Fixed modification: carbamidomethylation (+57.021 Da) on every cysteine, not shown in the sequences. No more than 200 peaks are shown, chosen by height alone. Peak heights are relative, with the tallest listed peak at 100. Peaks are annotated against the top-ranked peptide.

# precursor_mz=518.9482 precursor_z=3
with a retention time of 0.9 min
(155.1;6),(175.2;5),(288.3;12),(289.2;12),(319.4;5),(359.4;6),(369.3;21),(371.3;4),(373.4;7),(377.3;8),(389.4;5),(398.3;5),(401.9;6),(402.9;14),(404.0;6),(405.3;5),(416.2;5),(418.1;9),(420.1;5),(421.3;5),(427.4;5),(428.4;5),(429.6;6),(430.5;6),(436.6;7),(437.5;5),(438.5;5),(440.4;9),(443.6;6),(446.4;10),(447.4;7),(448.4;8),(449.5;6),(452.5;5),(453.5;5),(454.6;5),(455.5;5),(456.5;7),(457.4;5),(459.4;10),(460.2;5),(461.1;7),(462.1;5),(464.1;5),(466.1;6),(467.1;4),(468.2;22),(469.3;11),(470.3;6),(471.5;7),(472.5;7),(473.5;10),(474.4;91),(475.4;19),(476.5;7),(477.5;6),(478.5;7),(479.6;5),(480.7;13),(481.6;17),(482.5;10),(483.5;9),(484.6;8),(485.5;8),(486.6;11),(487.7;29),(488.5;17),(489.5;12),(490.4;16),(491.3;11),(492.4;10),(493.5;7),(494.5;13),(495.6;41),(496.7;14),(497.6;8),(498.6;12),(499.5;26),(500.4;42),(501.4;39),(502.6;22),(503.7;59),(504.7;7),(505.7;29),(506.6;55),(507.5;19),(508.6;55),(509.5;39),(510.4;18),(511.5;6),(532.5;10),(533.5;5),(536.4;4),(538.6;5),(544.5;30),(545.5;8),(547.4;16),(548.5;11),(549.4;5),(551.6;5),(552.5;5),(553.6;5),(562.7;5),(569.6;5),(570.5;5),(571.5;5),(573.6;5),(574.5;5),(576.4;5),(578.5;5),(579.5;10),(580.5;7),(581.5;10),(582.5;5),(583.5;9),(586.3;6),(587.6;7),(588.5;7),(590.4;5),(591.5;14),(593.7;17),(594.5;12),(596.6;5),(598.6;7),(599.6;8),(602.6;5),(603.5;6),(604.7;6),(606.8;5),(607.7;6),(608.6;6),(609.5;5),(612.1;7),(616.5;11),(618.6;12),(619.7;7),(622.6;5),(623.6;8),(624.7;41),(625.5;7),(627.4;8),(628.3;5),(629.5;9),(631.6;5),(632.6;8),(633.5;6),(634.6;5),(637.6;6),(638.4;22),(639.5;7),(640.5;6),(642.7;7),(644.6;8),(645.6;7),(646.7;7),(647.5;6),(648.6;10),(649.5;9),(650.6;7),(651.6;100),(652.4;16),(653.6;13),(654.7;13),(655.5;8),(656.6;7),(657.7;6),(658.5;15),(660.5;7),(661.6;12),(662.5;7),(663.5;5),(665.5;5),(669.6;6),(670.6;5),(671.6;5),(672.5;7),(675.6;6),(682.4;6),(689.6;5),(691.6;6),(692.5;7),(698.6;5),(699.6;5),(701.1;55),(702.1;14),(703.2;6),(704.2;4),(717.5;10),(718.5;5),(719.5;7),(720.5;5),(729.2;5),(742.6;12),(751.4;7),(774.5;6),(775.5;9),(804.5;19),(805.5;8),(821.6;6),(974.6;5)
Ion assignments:
* 373.4 = y3 +PEK
* 501.4 = y4 +K
* 616.5 = y5 +D
* 717.5 = y6 +T
* 804.5 = y7 +S
* 402.9 = y7++
* 459.4 = y8++ +I
* 974.6 = y9 +G
* 544.5 = y10++ +L
* 651.6 = y12++ +DV
* 701.1 = y13++ +V
* 369.3 = b4
* 581.5 = b6 +VL
* 638.4 = b7 +G
* 582.5 = b6 13C
* 639.5 = b7 13C
* 718.5 = y6 13C
* 805.5 = y7 13C
Interpretation: (+26)-AGVDVLGISTDKPEK
Match probability: 0.85
Competing matches: other 0.15
Calculated mass: 1553.8301 Da; Error: -4.7 ppm; Explained intensity: 17%; Backbone bonds with an ion: 11 of 14; Residues the ladder does not order: A1-G2, P13-K15

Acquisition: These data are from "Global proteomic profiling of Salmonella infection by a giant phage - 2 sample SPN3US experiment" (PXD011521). The proteins had been digested by trypsin. What were the spectra measured on? LTQ Orbitrap Velos. MS2 resolution: low (0.5 m/z tolerance).